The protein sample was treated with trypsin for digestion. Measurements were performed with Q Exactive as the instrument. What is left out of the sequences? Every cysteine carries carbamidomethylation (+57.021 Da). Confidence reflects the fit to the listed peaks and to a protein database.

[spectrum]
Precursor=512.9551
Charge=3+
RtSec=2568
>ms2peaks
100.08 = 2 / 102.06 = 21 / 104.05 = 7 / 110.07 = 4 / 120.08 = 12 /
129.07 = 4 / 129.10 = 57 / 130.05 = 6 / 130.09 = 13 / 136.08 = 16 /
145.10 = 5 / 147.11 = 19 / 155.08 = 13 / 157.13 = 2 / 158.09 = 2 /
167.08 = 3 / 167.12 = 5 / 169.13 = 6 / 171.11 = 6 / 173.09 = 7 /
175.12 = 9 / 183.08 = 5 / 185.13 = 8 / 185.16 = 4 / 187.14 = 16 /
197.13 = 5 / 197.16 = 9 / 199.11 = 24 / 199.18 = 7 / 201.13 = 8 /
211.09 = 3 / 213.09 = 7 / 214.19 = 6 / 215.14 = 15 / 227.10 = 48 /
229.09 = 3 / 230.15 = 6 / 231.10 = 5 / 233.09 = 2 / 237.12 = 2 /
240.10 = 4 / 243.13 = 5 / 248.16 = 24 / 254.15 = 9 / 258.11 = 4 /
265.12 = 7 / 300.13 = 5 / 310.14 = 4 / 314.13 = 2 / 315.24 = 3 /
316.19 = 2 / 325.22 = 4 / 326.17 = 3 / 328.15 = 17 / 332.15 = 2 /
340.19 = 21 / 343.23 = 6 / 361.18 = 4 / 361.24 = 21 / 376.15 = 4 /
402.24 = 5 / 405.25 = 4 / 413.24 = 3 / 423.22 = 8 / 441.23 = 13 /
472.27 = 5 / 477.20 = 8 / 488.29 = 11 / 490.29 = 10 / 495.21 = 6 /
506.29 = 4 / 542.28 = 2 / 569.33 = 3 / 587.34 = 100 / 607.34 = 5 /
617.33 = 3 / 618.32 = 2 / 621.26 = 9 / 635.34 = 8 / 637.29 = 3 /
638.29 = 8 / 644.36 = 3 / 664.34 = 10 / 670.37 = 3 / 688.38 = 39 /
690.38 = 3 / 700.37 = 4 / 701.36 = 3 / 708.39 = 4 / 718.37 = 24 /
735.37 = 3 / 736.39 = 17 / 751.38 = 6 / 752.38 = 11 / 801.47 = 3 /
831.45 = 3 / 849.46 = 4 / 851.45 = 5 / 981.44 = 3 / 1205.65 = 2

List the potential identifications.
KIYTETITPELTK [99%]

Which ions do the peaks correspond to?
147.11 → y1+ +K
248.16 → y2+ +T
361.24 → y3+ +L
490.29 → y4+ +E
587.34 → y5+ +P
688.38 → y6+ +T
801.47 → y7+ +I
405.25 → b3+ +KIY
506.29 → b4+ +T
635.34 → b5+ +E
736.39 → b6+ +T
849.46 → b7+ +I
129.10 → y1-H2O+
130.09 → y1-NH3+
230.15 → y2-H2O+
343.23 → y3-H2O+
472.27 → y4-H2O+
569.33 → y5-H2O+
670.37 → y6-H2O+
488.29 → b4-H2O+
617.33 → b5-H2O+
618.32 → b5-NH3+
718.37 → b6-H2O+
831.45 → b7-H2O+
214.19 → a2+
607.34 → a5+
708.39 → a6+
310.14 → internal TPE-H2O
314.13 → internal TET-H2O
316.19 → internal TIT
328.15 → internal TPE
332.15 → internal TET
340.19 → internal PEL
413.24 → internal TITP
441.23 → internal ITPE
495.21 → internal YTET
102.06 → Imm-E
136.08 → Imm-Y

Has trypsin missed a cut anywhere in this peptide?
The count is 1, after K1.